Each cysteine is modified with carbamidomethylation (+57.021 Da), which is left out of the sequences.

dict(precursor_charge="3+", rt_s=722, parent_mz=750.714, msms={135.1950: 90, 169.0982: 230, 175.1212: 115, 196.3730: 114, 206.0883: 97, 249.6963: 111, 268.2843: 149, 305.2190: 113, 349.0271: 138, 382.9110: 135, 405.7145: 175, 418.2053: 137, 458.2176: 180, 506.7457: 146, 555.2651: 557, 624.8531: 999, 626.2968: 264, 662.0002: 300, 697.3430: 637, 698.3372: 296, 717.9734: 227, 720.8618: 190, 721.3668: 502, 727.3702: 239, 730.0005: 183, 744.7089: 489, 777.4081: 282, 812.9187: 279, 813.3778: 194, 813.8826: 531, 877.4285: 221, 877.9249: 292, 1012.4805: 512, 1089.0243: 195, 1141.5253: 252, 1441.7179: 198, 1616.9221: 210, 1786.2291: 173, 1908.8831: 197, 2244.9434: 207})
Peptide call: (+43.01)-ALIRKHEAFESDLAAHQDR (45%) / (+43.01)-ALLRKHEAFESDLAAHQDR (45%)
These differ only by I and L, which have the same mass.
Observed mass: 2249.120 Da
Fragment annotation (best match): 175.1212 y1 +R, 418.2053 y3 +QD, 555.2651 y4 +H, 626.2968 y5 +A, 697.3430 y6 +A, 405.7145 y7++ +L, 1012.4805 y9 +SD, 506.7457 y9++, 1141.5253 y10 +E, 813.3778 y14++, 877.4285 y15++ +K, 720.8618 b12++, 777.4081 b13++ +L, 812.9187 b14++ +A, 744.7089 precursor-H2O+++, 877.9249 y15++ isotope

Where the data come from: Taxonomy: Homo sapiens. The sample was digested using trypsin. The experiment used HCD for fragmentation.